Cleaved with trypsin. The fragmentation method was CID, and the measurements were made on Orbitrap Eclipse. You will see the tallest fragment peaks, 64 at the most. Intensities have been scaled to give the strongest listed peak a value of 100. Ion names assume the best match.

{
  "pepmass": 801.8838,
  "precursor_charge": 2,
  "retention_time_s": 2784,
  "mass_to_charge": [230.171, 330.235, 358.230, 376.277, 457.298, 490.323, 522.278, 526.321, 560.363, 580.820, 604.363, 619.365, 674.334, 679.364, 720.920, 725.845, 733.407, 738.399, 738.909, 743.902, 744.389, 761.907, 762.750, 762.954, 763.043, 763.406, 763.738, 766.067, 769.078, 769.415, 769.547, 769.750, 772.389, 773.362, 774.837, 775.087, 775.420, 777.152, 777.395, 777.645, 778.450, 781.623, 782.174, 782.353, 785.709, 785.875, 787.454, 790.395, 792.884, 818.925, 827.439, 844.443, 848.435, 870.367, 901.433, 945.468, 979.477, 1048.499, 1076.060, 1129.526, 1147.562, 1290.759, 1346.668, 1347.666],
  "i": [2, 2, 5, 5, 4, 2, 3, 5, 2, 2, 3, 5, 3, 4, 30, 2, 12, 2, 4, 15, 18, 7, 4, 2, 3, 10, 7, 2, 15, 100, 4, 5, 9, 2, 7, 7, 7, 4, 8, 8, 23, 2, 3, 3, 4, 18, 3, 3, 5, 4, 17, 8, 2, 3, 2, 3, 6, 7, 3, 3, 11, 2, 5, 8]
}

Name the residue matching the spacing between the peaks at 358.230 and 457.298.
The separation is 99.068, consistent with valine (V) at residue mass 99.068.

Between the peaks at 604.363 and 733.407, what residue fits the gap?
Subtraction gives 129.044, which matches the residue mass of glutamate (E) (129.043).

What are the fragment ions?
230.171 (tag ion), 330.235 (a1), 358.230 (b1), 376.277 (y1), 457.298 (b2), 490.323 (y2), 526.321 (b3-H3PO4), 604.363 (y3), 733.407 (y4), 772.389 (b5-H3PO4), 792.884 (precursor-H2O^2), 848.435 (y5), 870.367 (b5), 901.433 (b6-H3PO4), 979.477 (y6), 1048.499 (y7-H3PO4), 1129.526 (b8-H3PO4), 1147.562 (y8-H3PO4)

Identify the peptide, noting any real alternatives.
(tmt)-QVS(ph)MDENNK(tmt), 99%

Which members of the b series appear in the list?
b1, b2 and b5.